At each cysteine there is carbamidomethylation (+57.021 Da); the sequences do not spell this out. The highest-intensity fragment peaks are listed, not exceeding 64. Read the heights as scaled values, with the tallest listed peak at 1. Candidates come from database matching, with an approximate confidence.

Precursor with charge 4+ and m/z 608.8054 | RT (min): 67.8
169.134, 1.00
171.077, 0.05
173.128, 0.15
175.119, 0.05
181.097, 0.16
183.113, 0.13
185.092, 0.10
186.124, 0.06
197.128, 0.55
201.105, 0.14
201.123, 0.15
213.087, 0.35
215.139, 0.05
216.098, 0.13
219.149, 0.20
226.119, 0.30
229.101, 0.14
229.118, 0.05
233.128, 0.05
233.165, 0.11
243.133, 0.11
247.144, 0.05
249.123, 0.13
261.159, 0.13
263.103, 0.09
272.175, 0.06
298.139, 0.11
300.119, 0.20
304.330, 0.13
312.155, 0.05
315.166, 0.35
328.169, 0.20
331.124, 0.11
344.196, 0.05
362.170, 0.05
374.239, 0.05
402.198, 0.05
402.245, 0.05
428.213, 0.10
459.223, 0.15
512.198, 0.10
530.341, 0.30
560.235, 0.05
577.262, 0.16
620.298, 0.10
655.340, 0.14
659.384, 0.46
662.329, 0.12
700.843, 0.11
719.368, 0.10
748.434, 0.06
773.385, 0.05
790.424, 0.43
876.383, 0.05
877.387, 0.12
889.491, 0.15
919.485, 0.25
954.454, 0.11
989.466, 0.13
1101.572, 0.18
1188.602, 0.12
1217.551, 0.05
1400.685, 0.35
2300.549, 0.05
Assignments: a2 = 201.105 | b2 = 229.101 | PDS internal = 300.119 | PDV internal = 312.155 | TNV internal = 315.166 | b3 = 328.169 | DTN internal = 331.124 | PVF internal = 344.196 | VFD internal = 362.170 | KPDS internal = 428.213 | PVFD internal = 459.223 | PDSPD internal = 512.198 | y4 = 530.341 | y5 = 659.384 | y12(2+) = 700.843 | y6 = 790.424 | y7 = 889.491 | y9 = 1101.572 | y10 = 1188.602 | y12 = 1400.685
Best hit: MPVFDTNVKPDSPDVMENIRK (confidence 90%)
Mods: none | Formula: C105H170N28O34S2 | Calculated monoisotopic mass: 2431.1876 Da | Error: +2.0 ppm | Matched intensity: 38% | Bond coverage: 9 of 20 | Observed mass: 2431.192 Da

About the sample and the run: The enzyme used for digestion was trypsin. Measurements were performed with Q Exactive as the instrument.